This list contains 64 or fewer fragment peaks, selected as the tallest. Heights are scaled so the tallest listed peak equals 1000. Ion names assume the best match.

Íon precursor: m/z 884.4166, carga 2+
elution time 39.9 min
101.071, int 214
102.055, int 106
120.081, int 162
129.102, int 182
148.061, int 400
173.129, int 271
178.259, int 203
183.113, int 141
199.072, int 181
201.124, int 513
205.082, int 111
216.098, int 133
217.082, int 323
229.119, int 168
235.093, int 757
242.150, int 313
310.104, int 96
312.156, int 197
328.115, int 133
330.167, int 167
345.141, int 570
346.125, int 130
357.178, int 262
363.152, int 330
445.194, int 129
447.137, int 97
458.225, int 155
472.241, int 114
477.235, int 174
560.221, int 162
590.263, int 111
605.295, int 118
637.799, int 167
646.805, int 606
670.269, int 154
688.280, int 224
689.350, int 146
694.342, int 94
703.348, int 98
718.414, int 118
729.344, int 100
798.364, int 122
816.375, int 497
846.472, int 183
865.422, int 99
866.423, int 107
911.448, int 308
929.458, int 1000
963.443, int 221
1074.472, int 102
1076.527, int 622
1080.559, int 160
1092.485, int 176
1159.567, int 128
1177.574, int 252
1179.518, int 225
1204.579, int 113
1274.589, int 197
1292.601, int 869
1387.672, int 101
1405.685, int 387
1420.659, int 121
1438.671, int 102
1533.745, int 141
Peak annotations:
* 148.061 = y1 +E
* 235.093 = y2 +S
* 363.152 = y3 +Q
* 1080.559 = y9
* 1438.671 = y12 +DDQ
* 201.124 = b2 +LS
* 330.167 = b3 +E
* 445.194 = b4 +D
* 560.221 = b5 +D
* 688.280 = b6 +Q
* 816.375 = b7 +K
* 929.458 = b8 +I
* 1076.527 = b9 +F
* 1177.574 = b10 +T
* 1292.601 = b11 +D
* 646.805 = b11^2+
* 1405.685 = b12 +L
* 703.348 = b12^2+
* 1533.745 = b13 +Q
* 217.082 = y2-H2O
* 345.141 = y3-H2O
* 346.125 = y3-NH3
* 458.225 = y4-H2O
* 1420.659 = y12-H2O
* 183.113 = b2-H2O
* 312.156 = b3-H2O
* 670.269 = b6-H2O
* 798.364 = b7-H2O
* 911.448 = b8-H2O
* 1159.567 = b10-H2O
* 1274.589 = b11-H2O
* 637.799 = b11-H2O^2+
* 1387.672 = b12-H2O
* 694.342 = b12-H2O^2+
* 173.129 = a2
* 216.098 = QS internal
* 229.119 = DL internal
* 242.150 = LQ internal
* 357.178 = DLQ internal
* 447.137 = SEDD internal
* 477.235 = IFTD internal
* 101.071 = Q immonium
* 102.055 = E immonium
* 120.081 = F immonium
Potential peptides:
#1 LSEDDQKIFTDLQSE (confidence 99%)
Modifications: none; Calculated monoisotopic mass: 1766.8210 Da; Bonds covered: 13 of 14

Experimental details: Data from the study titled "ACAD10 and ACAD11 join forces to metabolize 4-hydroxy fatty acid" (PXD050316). The biological material was derived from Homo sapiens. The sample: material: cell lysate affinity pull-down; extract: anti-HA pull-down. For digestion, Glu-C was used. Which instrument and fragmentation? Orbitrap Fusion Lumos and HCD.